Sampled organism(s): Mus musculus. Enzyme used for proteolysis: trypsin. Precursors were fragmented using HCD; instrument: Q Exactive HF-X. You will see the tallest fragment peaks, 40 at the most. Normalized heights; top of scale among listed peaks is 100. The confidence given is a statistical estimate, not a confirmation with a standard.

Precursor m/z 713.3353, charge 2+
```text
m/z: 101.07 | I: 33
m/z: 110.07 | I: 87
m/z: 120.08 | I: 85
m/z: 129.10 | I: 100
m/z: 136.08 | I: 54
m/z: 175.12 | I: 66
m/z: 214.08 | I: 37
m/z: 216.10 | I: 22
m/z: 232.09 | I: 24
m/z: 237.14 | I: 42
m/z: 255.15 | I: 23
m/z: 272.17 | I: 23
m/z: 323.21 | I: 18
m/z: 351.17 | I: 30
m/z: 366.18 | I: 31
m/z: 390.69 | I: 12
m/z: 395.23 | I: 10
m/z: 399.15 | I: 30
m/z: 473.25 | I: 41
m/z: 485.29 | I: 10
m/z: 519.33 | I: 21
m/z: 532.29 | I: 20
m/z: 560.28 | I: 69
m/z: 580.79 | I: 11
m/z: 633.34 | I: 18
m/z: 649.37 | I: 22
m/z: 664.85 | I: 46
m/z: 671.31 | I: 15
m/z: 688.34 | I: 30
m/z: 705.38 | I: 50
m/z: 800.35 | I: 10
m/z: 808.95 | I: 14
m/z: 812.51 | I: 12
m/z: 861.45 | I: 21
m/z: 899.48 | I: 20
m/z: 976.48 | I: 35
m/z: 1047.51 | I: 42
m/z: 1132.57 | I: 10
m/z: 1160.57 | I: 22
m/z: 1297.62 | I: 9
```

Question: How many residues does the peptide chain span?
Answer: The peptide is 13 residues long.

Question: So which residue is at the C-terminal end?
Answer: Lysine, i.e. K.

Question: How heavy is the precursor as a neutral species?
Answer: Applying (m/z − 1.00728) × 2 yields 1424.656 Da.

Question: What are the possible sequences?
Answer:
1. SSGFADVETHFTK	99%

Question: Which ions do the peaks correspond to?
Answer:
y(3) 395.23
y(4) 532.29
y(5) 633.34
y(7) 861.45
y(8) 976.48
y(9) 1047.51
b(3) 232.09
y(1)-H2O 129.10
b(3)-H2O 214.08
imm(H) 110.07
imm(F) 120.08